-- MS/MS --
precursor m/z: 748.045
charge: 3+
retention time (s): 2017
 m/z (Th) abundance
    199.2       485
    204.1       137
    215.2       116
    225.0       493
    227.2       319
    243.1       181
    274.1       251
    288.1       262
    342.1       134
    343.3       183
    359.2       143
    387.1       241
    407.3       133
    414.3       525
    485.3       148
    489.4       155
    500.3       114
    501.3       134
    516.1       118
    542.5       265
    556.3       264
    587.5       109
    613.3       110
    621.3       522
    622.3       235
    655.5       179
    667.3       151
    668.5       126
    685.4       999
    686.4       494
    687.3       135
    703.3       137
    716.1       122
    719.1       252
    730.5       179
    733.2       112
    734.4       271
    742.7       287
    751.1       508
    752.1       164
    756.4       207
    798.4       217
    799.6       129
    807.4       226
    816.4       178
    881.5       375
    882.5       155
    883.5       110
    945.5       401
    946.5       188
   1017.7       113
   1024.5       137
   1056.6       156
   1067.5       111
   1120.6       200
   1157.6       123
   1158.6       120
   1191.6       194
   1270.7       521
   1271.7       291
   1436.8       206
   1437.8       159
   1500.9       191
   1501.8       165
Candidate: ILSGEIEPSTGNVFIPEHM[+15.9949]R [very likely, 90%]
Modifications: oxidation on M19
Calculated monoisotopic mass: 2241.1100 Da
Explained intensity: 32%
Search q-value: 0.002
Measured neutral mass: 2241.113 Da
Order not fixed by the main ion series: S3-E5, P8-G11, N12-V13, P16-R20
Fragment annotation: y5 685.4, y6 798.4, y7 945.5, y9 1158.6, y13 1500.9, y13 2+ 751.1, b2 227.2, b5 500.3, b6 613.3, y5-H2O 667.3, a2 199.2, a4 or y5 2+ 343.3, y5 13C 686.4, y6 13C 799.6, y7 13C 946.5, y13 13C 1501.8

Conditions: Conditions of this sample: organism: enrichment culture (Acetobacterium wieringae and Comamonas sp.); material: cells; medium: H2/bicarbonate minimal medium; treatment: no isoprene; time: 10 days. Digestion of the proteins employed trypsin. Instrument used: Orbitrap Fusion Lumos. Fragmentation used: HCD. Fragment masses are of low resolution, good to about 0.5 m/z.